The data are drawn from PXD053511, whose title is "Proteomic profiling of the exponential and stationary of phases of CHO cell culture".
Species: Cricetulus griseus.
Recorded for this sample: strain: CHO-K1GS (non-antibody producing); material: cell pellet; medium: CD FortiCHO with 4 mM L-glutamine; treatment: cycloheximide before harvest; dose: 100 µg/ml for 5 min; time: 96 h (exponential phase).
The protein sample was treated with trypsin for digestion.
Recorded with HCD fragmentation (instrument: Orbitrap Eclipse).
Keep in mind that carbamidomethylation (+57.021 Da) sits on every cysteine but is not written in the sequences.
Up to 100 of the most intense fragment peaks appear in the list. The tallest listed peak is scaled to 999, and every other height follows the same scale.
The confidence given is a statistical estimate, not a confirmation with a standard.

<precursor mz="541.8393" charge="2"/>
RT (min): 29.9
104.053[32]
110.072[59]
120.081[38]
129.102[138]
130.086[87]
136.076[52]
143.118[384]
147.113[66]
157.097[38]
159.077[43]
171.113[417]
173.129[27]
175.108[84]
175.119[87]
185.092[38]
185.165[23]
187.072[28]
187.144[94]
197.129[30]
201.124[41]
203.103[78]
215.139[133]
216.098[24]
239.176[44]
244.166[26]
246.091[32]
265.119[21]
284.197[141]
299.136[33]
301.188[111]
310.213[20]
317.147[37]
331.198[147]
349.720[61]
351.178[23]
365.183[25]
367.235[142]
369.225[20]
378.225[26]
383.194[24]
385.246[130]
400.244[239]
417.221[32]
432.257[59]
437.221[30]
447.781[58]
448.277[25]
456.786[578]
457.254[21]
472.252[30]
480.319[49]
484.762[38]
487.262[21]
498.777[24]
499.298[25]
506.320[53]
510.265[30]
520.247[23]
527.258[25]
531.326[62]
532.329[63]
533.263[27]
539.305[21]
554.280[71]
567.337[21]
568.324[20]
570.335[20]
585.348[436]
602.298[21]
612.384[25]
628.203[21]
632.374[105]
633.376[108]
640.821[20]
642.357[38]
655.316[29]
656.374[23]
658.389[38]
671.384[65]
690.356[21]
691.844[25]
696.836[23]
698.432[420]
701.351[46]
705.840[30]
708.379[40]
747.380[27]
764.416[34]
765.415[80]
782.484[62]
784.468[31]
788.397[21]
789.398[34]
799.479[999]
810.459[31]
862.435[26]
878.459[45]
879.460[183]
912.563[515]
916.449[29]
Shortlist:
  AVITIQRPGK: 99%
Modifications: none
Elemental formula: C48H87N15O13
Calculated monoisotopic mass: 1081.6608 Da
Matched intensity: 64%
Interpreted peaks: 147.11 [y1], 301.19 [y3], 585.35 [y5], 698.43 [y6], 349.72 [y6²⁺], 799.48 [y7], 400.24 [y7²⁺], 912.56 [y8], 456.79 [y8²⁺], 506.32 [y9²⁺], 171.11 [b2], 284.20 [b3], 385.25 [b4], 782.48 [b7], 129.10 [y1-H2O], 130.09 [y1-NH3], 568.32 [y5-NH3], 447.78 [y8-H2O²⁺], 448.28 [y8-NH3²⁺], 367.24 [b4-H2O], 480.32 [b5-H2O], 143.12 [a2], 187.14 [int(IT-CO)], 197.13 [int(IT-H2O)], 215.14 [int(IT)], 499.30 [int(TIQR)]
Another precursor seems to contribute: TTNMTVSAVR/2 at m/z 540.28, with 175.12 [y1], 203.10 [b2], 317.15 [b3], 432.26 [y4], 531.33 [y5], 632.37 [y6]